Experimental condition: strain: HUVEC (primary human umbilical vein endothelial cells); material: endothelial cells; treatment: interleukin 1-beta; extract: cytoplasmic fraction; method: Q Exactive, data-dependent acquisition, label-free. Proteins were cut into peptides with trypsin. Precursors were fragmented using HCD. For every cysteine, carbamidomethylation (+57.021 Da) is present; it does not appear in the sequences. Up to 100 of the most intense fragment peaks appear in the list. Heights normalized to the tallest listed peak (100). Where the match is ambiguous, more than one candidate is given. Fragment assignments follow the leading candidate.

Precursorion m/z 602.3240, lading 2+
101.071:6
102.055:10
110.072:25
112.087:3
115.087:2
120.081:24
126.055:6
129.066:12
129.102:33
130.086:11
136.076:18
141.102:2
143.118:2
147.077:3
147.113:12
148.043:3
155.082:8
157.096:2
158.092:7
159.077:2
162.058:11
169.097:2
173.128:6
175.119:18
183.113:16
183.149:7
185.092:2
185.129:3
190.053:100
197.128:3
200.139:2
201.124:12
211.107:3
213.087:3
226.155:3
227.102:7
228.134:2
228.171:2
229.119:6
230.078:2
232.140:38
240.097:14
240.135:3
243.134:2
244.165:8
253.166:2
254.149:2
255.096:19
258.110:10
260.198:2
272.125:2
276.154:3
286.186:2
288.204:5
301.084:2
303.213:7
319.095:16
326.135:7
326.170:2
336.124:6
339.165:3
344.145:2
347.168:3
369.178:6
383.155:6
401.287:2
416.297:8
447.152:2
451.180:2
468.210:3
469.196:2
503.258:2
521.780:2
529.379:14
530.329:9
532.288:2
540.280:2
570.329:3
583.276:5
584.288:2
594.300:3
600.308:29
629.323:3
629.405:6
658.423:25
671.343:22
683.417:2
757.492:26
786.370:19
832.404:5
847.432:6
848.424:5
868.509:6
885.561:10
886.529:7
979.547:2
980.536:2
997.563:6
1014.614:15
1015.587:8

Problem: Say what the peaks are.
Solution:
y1 +K: 147.113
y2 +R: 303.213
y3 +L: 416.297
y4 +I: 529.379
y5 +E: 658.423
y6 +V: 757.492
b1 +(ac)-M(ox): 190.053
b2 +E: 319.095
b3 +Q: 447.152
y1-H2O: 129.102
y1-NH3: 130.086
y2-NH3: 286.186
y8-NH3: 997.563
b2-CH4SO: 255.096
b2-H2O: 301.084
b3-CH4SO: 383.155
a1: 162.058
immonium Q: 101.071
immonium E: 102.055
immonium R-NH3: 112.087

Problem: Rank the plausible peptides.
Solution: (ac)-M(ox)EQVEILRK, probability 99%

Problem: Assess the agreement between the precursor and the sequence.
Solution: Taking 602.3237 as the calculated m/z, the error equals +0.4 ppm.

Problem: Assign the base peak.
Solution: m/z 190.053 is due to b1, that is, the first residue (M), charge 1+.

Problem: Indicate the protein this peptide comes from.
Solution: Tyrosine-protein phosphatase non-receptor type 12 (PTPN12, Q05209), residues 1 to 9.

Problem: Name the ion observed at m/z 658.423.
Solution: The peak at m/z 658.423 is assigned to y5, which represents the last 5 residues (EILRK), charge 1+.